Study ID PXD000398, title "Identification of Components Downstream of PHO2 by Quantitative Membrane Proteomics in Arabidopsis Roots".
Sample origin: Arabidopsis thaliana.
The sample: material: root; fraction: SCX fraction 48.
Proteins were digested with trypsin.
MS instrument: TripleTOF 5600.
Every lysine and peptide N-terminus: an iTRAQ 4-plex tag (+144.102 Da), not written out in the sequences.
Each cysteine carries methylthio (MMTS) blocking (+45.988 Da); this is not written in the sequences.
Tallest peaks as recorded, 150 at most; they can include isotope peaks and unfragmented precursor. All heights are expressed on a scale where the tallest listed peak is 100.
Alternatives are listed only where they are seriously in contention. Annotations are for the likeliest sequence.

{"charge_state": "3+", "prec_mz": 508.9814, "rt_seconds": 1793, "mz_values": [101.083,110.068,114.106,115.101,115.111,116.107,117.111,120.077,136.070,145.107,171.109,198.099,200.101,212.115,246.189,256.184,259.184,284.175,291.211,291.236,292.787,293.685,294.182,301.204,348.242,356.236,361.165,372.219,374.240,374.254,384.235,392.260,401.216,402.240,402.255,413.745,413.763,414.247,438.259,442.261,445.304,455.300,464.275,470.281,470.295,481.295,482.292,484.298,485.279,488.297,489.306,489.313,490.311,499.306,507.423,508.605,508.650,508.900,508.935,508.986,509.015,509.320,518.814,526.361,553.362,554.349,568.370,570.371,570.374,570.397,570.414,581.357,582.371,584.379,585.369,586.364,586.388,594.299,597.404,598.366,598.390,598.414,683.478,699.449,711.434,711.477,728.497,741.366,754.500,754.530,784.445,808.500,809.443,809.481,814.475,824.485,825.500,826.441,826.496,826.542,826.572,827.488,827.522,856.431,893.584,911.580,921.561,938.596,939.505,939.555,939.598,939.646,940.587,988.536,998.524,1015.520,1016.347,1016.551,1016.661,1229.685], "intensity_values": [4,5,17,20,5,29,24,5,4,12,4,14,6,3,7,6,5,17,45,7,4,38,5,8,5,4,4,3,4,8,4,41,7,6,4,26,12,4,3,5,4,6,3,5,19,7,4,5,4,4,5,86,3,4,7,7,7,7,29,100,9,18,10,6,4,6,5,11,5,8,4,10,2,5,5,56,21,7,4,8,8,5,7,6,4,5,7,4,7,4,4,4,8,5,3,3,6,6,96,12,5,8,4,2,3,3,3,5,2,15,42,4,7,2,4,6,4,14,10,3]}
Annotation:
- 291.211: y1 +K
- 392.260: y2 +T
- 489.313: y3 +P
- 586.364: y4 +P
- 293.685: y4 2+
- 699.449: y5 +L
- 814.475: y6 +D
- 464.275: y7 2+ +I
- 301.204: b1 +R
- 499.306: b3 +PT
- 598.366: b4 +V
- 356.236: b5 2+ +I
- 826.496: b6 +D
- 413.745: b6 2+
- 939.555: b7 +L
- 470.295: b7 2+
- 518.814: b8 2+ +P
- 374.254: y2-H2O
- 481.295: b3-H2O
- 482.292: b3-NH3
- 581.357: b4-NH3
- 809.443: b6-NH3
- 921.561: b7-H2O
- 911.580: a7
- 145.107: tag ion
- 114.106: reporter
- 115.101: reporter
- 115.111: reporter
- 116.107: reporter
- 117.111: reporter
- 414.247: b6 2+ M+1
Proposed sequence: RPTVIDLPPTK
How sure: 99%
PTMs: only the fixed ones; Formula: C64[13C]6H121N17[15N]2O18; Calculated monoisotopic mass: 1523.9279 Da; Error: -3.6 ppm; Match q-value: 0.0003; Residues whose order the peaks leave open: P2-T3